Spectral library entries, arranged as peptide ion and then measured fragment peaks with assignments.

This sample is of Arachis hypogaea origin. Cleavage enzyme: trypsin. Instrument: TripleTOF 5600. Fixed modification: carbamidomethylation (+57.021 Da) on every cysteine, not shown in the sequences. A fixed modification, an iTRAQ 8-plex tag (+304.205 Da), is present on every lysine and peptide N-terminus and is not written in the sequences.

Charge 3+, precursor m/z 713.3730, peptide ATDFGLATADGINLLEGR
136.080 9.3
143.124 10.3
145.103 8.5
170.084 15.5
171.117 7.5
175.124 10.3
198.080 40.3
201.186 17.2
215.121 12.5
219.196 16.5
255.101 100.0
259.097 11.3
305.218 5.1
310.142 6.3
322.193 7.2
323.224 6.6
328.187 6.1
361.190 5.1 [y3]
376.252 18.0 [b1]
386.141 29.4
386.154 9.8
398.244 5.9
400.190 5.1
420.249 5.4
426.231 7.2
431.211 5.2
451.302 15.5
451.316 28.4
485.202 16.1
485.219 6.2
544.284 5.1
550.383 20.4
587.352 6.7 [y5]
592.322 30.9 [b3]
605.342 5.2
679.407 8.2
701.400 13.9 [y6]
739.378 9.3
740.399 5.8
744.506 5.7
778.405 5.2 [b5-H2O]
780.457 5.6
780.484 9.2
796.377 13.4
796.413 20.1 [b5]
796.444 14.9
797.394 15.5
798.414 5.1
810.385 5.2
871.472 5.7
871.501 6.7 [y8]
872.490 7.7
881.486 6.7
881.509 12.3
881.541 6.7
909.473 10.8
910.516 7.8
980.527 8.2 [b7]
986.503 10.7
986.552 5.1
1051.598 5.6
1057.543 10.5 [y10]
1159.607 5.6
1306.717 5.6
Assignment confidence: 99%

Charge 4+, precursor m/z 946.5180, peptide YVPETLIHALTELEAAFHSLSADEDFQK
110.073 68.0 [H immonium]
136.080 27.8
145.115 19.9
159.102 24.7
187.100 16.8
191.109 40.0
201.183 27.8
204.090 27.6
219.191 43.7
221.196 23.6
262.144 43.9
328.149 20.0 [int(PET)]
358.182 19.7
365.211 16.9
372.149 17.2
373.227 20.8
375.223 32.0
423.232 20.8 [int(HALT)]
427.211 20.8
440.285 20.0 [a1]
451.286 23.7
451.316 23.8 [y1]
451.334 40.2
468.255 23.8
468.282 65.1 [b1]
470.196 16.8
522.313 20.9
562.353 19.7 [y2-NH3]
567.343 48.4 [b2]
568.330 25.8
615.278 17.2
629.370 45.7 [b8 2+]
664.881 40.0 [b9 2+]
721.409 23.9 [b10 2+]
726.452 59.1 [y3]
743.442 19.0
750.433 16.8
789.501 22.0
793.435 38.7 [b4]
827.467 27.6 [b12-H2O 2+]
876.457 27.6 [b21 3+]
877.497 17.0
895.503 16.8
914.502 51.8
967.479 19.7
970.505 40.5 [y5]
993.524 20.8
1007.542 50.2
1007.599 23.6
1084.544 31.6
1086.546 22.1
1120.641 72.9 [b7]
1120.711 22.1
1156.602 27.3
1171.583 23.6 [y18 2+]
1199.588 24.7
1243.592 46.1 [y8]
1271.673 16.9
1272.654 21.8
1443.704 19.7 [y10]
1443.790 17.0
1444.736 19.9
1671.915 39.8 [b12]
1891.975 100.0 [precursor 2+]
Assignment confidence: 99%

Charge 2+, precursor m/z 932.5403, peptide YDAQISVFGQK
141.096 16.3
143.100 12.7
143.109 9.4
145.105 23.4
147.110 17.9
201.184 41.1
203.184 13.0
205.190 13.3
219.195 41.0
221.197 13.4
223.202 11.1
305.207 21.5
305.220 10.7
440.278 15.6 [a1]
451.302 27.5
451.318 40.2 [y1]
468.275 45.0 [b1]
579.383 10.1 [y2]
583.296 100.0 [b2]
583.316 43.3
584.289 12.9
636.371 10.5
636.398 33.9 [y3]
654.322 29.5
654.345 19.1 [b3]
754.403 13.6 [a4]
782.363 17.5
782.392 68.9 [b4]
782.422 26.2
783.458 42.9 [y4]
783.485 20.0
882.512 7.5
882.539 7.2 [y5]
895.447 10.2
895.483 42.3 [b5]
895.517 7.0
896.468 13.0
923.519 14.0 [precursor-H2O 2+]
923.987 11.2
964.489 16.9 [b6-H2O]
964.525 9.4
969.536 30.6
969.556 29.0 [y6]
969.578 21.6
982.486 11.4
982.528 25.3 [b6]
1063.520 7.8
1063.548 7.2
1063.584 28.7 [b7-H2O]
1081.543 8.7
1081.568 10.8 [b7]
1081.608 20.8
1082.633 12.4 [y7]
1082.670 15.9
1210.725 11.3 [y8]
1228.655 23.8 [b8]
1229.637 7.1
1281.694 8.2
1281.736 49.0 [y9]
1281.793 11.7
1285.659 7.1 [b9]
1396.737 11.4
1396.789 22.1 [y10]
1414.717 7.8
Assignment confidence: 99%

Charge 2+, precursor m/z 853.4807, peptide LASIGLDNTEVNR
143.106 2.1
145.099 1.3
175.120 1.6 [y1]
201.186 2.6
219.194 1.9
255.086 2.0
272.137 1.6 [y2-NH3]
289.161 1.1 [y2]
305.215 2.2 [tag ion]
388.229 1.5 [y3]
388.243 1.0
390.292 1.1
418.297 10.4 [b1]
451.318 1.3
461.340 1.2 [a2]
489.325 4.0 [b2]
489.348 1.6
558.352 1.8 [b3-H2O]
576.358 2.7 [b3]
576.378 2.1
671.449 2.0 [b4-H2O]
689.434 1.1
715.355 1.6
732.343 5.6
732.377 5.1 [y6]
733.365 1.9
746.493 1.2
847.398 1.1 [y7]
974.572 1.2 [b7]
974.601 1.5
1017.484 4.6 [y9]
1017.525 3.2
1130.589 1.8 [y10]
1217.564 2.1
1217.623 3.6 [y11]
1217.660 1.8
1271.646 1.3 [y12-NH3]
1288.590 2.4
1288.613 2.7
1288.652 8.7 [y12]
1288.710 3.1
1289.682 3.9
1318.733 1.1 [b10]
1401.681 5.2
1401.729 8.5
1401.768 7.1
1483.750 1.5
1487.746 1.5
1687.931 2.5
1705.937 100.0 [precursor]
Assignment confidence: 99%